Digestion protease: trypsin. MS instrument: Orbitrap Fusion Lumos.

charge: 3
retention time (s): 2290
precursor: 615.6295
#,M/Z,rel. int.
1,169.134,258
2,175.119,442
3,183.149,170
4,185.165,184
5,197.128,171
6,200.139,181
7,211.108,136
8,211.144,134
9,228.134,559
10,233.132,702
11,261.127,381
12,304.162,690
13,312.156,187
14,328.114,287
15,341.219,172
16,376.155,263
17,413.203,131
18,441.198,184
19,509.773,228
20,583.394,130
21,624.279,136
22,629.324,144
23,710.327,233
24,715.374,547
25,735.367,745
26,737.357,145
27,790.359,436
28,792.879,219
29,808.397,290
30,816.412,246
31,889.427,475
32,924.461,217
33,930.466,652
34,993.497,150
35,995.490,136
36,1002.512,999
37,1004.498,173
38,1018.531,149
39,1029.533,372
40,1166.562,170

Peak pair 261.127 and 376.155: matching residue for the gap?
The difference is 115.028, which corresponds to aspartate (D), residue mass 115.027.

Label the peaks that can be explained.
175.12 [y1+] | 197.13 [b2-CH4SO+] | 200.14 [int KA] | 233.13 [a2+] | 261.13 [b2+] | 304.16 [y2+] | 312.16 [b3-CH4SO+] | 328.11 [int DPD] | 376.16 [b3+] | 441.20 [int LDPD] | 629.32 [y11++] | 715.37 [y6+] | 735.37 [y13++] | 792.88 [y14++] | 930.47 [y8+] | 1029.53 [y9+]

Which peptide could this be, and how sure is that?
M[Oxidation]LDPDDLVNTPKADER
Probability correct: 0.99
Other possibilities: none in contention

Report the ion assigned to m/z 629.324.
The peak at m/z 629.324 comes from y11++, that is, the last 11 residues (DLVNTPKADER), charge 2+.